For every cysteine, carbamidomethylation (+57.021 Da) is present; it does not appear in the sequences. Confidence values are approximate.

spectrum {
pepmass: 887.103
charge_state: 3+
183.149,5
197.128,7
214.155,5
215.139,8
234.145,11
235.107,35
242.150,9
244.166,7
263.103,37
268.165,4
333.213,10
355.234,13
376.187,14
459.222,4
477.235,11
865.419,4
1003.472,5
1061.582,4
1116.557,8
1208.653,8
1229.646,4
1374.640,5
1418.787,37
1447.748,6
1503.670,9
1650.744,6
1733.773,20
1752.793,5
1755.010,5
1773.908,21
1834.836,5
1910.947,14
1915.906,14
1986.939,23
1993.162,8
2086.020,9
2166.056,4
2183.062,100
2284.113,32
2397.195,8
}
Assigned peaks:
234.145: y2 +SK
333.213: y3 +V
865.419: y14++
1915.906: y15 +W
1986.939: y16 +A
2086.020: y17 +V
2183.062: y18 +P
2284.113: y19 +T
2397.195: y20 +L
263.103: b2 +DF
376.187: b3 +L
477.235: b4 +T
2166.056: y18-NH3
459.222: b4-H2O
235.107: a2
197.128: int(PV)
215.139: int(LT)
268.165: int(PVA)
Match: DFLTPVAWYEDRDLEEFTVVSK
Probability: 90%
Theoretical neutral mass: 2658.2853 Da
Cleavages seen: 9 of 21
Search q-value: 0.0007
Neutral mass: 2658.287 Da

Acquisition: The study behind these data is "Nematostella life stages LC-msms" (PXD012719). The sample was obtained from Nematostella vectensis. The sample was digested using trypsin. Recorded on Q Exactive. Note that fragments of known charge are reported as if singly charged.